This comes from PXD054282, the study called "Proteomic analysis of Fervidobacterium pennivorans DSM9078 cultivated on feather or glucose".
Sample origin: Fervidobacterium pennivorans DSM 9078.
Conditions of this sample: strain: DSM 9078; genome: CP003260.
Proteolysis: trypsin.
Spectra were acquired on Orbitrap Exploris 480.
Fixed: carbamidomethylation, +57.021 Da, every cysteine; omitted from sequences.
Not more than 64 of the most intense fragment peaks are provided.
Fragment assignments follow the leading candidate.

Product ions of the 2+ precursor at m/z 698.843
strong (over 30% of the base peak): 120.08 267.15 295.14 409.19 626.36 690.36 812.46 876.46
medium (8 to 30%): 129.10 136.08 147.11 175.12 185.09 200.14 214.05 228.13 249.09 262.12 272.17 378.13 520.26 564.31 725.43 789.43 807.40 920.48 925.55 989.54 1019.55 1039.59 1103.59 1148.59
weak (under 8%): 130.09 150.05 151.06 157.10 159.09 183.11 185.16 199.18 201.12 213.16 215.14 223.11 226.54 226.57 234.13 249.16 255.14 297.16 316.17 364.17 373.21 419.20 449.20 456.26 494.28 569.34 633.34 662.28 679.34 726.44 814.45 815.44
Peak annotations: y1 +R (175.12) | y4 +LFE (564.31) | y5 +D (679.34) | y6 +Q (807.40) | y7 +L (920.48) | y8 +V (1019.55) | y9 +E (1148.59) | b2 +TM[Oxidation] (249.09) | b3 +E (378.13) | b2-CH4SO (185.09) | F immonium (120.08)
Proposed sequence: TM[Oxidation]EVLQDLFER (99%)
Observed mass: 1395.671 Da
Apparently also in the isolation window: FFNISVGITM[Oxidation]PR (2+), giving y2 (272.17) | b2 (295.14) | b3 (409.19) | y3 (419.20) | y4 (520.26) | y5 (633.34) | y6 (690.36) | y7 (789.43) | y8 (876.46) | y9 (989.54) | y10 (1103.59)